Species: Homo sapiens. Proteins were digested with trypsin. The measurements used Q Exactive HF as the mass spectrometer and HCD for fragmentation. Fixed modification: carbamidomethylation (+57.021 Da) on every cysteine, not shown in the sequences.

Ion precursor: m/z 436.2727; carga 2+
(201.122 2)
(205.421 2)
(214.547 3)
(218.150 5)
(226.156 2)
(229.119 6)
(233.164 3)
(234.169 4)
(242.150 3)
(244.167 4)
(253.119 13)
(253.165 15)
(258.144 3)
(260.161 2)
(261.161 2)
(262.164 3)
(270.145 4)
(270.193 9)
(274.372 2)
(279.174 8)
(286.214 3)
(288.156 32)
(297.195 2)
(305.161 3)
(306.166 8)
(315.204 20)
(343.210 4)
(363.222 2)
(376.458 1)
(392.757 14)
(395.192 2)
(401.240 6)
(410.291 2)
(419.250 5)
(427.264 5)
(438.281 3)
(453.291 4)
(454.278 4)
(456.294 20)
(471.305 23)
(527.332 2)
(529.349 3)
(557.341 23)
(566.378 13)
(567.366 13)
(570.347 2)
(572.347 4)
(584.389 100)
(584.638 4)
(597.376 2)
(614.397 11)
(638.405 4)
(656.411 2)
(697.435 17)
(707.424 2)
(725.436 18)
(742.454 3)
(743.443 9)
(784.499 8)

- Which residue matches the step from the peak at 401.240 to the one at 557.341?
  A residue mass of 156.101, that of arginine (R), matches the observed gap of 156.101.

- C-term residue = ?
  Lysine [K].

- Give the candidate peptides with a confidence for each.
  #1 SK(+72.02)LRPAK (90%)

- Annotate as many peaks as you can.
  584.389 y5, 288.156 b2, 471.305 y4, 557.341 b4, 315.204 y3, 725.436 b6, 697.435 a6, 392.757 y6(2+), 567.366 y5-NH3, 270.193 internal LR, 279.174 b4(2+), 784.499 y6, 401.240 b3, 218.150 y2, 427.264 p-H2O(2+), 454.278 y4-NH3, 453.291 y4-H2O, 270.145 b2-H2O, 529.349 a4, 438.281 internal LRPA, 260.161 a2, 363.222 b6(2+), 707.424 b6-H2O, 201.122 y2-NH3, 297.195 y3-H2O